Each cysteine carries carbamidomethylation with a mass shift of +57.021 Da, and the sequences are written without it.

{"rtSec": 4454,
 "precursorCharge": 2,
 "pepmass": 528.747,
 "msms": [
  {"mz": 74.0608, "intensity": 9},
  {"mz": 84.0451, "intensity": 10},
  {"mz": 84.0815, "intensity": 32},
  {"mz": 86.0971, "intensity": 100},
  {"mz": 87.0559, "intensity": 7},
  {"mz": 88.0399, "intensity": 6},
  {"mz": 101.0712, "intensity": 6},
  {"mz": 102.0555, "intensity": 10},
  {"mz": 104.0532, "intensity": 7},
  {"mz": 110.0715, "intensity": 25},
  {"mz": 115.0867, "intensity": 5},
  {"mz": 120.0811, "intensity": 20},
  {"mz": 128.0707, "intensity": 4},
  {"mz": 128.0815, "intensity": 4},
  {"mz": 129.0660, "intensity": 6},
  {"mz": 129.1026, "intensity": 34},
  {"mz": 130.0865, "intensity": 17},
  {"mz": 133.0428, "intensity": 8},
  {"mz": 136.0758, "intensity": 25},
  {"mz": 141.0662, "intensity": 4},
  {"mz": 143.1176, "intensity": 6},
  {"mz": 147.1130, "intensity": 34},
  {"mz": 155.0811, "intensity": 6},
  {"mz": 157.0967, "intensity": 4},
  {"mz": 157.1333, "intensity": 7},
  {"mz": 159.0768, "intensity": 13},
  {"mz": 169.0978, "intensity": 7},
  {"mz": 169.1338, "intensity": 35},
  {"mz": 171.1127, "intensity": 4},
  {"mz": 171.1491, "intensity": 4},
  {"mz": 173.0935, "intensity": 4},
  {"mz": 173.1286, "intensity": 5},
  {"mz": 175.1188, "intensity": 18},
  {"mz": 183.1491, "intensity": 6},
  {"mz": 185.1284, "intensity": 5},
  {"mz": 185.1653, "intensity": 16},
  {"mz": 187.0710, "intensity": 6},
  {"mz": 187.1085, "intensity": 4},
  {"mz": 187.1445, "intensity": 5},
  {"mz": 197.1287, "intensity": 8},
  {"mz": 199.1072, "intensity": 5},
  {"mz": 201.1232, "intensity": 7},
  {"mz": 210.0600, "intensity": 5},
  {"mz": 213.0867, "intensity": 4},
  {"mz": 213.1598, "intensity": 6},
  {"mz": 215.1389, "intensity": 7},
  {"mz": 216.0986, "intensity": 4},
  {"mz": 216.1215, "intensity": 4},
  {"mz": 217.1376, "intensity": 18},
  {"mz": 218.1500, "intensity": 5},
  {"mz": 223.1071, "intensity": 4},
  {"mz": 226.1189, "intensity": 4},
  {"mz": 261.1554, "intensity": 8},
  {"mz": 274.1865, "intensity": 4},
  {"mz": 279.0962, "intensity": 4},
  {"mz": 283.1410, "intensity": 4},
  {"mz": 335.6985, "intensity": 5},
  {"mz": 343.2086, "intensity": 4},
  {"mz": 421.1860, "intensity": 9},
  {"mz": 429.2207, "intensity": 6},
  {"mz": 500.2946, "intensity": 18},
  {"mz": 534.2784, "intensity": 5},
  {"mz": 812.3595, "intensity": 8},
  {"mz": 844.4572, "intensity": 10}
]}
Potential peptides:
1) LMDYLCNK (confidence 0.99)
Formula: C45H73N11O14S2 | Calculated mass: 1055.4780 Da | Bonds covered: 4 of 7 | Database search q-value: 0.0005 | From protein: Eukaryotic translation initiation factor 3 subunit C (eif-3.C, O02328) | Residues: 505-512
Identified fragments:
86.10,imm. L/I
129.10,y1-H2O
147.11,y1
84.08,imm. K-NH3
136.08,imm. Y
217.14,a2
130.09,y1-NH3
421.19,y3
812.36,y6
261.16,y2
133.04,imm. C(cam)
87.06,imm. N
104.05,imm. M
88.04,imm. D

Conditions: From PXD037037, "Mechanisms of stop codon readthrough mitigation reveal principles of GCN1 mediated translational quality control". The study covers Caenorhabditis elegans and Homo sapiens. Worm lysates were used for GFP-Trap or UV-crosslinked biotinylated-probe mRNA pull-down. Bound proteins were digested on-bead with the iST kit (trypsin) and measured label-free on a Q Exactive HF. The enzyme used for digestion was trypsin. Acquisition details: instrument Q Exactive HF, fragmentation HCD.